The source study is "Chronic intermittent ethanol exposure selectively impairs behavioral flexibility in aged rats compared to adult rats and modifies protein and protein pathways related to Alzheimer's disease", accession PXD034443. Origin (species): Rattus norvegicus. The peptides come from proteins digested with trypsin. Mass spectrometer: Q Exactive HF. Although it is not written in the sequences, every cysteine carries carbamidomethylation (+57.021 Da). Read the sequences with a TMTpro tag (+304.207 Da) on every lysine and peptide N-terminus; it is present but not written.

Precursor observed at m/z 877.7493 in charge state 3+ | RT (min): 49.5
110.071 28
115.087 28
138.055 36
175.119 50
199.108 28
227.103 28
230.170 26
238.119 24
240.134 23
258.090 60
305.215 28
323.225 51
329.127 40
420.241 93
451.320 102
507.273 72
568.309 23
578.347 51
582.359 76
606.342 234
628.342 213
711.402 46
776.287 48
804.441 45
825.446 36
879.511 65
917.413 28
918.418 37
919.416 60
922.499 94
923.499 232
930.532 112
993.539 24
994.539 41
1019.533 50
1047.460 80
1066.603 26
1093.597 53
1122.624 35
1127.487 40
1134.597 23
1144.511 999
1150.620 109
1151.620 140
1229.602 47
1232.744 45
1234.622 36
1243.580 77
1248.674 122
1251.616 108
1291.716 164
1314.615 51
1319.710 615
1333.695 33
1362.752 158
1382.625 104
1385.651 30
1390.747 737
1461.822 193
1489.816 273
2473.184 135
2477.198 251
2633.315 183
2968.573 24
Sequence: N[+0.9840]SVPTSQCSDPCAPNEMK
Estimated confidence: 90%
Modified residues: deamidation on N1; Elemental formula: C95[13C]14H177N25[15N]4O39S3; Calculated mass: 2630.2272 Da; Mass error: -0.4 ppm; Explained intensity: 13%; Bonds covered: 11 of 17; Organism: Rattus norvegicus
Explained peaks: 451.320 is y1, 582.359 is y2, 711.402 is y3, 825.446 is y4, 922.499 is y5, 993.539 is y6, 420.241 is b1, 507.273 is b2, 606.342 is b3, 804.441 is b5, 1019.533 is b7, 578.347 is a3, 305.215 is whole tag